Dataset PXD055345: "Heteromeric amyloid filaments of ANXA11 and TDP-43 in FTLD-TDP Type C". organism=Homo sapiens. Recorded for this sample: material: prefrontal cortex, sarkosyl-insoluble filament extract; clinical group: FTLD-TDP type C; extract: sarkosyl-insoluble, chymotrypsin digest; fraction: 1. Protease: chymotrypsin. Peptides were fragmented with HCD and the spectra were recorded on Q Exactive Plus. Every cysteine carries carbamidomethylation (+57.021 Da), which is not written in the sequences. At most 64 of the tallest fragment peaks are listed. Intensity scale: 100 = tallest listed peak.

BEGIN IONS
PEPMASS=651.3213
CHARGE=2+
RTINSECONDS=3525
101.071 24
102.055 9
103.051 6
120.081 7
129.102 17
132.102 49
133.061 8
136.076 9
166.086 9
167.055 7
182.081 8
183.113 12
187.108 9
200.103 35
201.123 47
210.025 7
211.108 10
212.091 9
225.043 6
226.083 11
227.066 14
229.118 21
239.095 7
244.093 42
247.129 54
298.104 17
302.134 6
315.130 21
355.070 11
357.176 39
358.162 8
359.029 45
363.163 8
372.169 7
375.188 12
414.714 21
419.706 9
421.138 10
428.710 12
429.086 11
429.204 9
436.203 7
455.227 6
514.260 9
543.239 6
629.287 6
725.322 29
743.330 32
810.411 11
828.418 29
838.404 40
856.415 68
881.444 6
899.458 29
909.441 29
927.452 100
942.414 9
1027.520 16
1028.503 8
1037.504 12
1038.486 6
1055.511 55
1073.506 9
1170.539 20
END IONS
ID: EVERDNLAQDL
Confidence: secure
Not ruled out: none
PTMs: none
Chemical formula: C53H88N16O22
Monoisotopic mass: 1300.6259 Da
Precursor mass error: +1.6 ppm
Intensity explained: 73%
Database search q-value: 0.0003
Taxon: Homo sapiens
Measured neutral mass: 1300.628 Da
Stretches of unproven order: E1-V2
Peak identities:
y1: 132.102
y2: 247.129
y3: 375.188
b2: 229.118
b3: 358.162
b4: 514.260
b5: 629.287
b6: 743.330
b6^2: 372.169
b7: 856.415
b7^2: 428.710
b8: 927.452
b9: 1055.511
b10: 1170.539
y3-H2O: 357.176
b2-H2O: 211.108
b6-H2O: 725.322
b6-H2O^2: 363.163
b7-H2O: 838.404
b7-H2O^2: 419.706
b8-H2O: 909.441
b8-H2O^2: 455.227
b9-H2O: 1037.504
b9-NH3: 1038.486
a1: 102.055
a2: 201.123
a7: 828.418
a8: 899.458
a9: 1027.520
int AQ: 200.103
int QD: 244.093
int AQD: 315.130
immonium Q: 101.071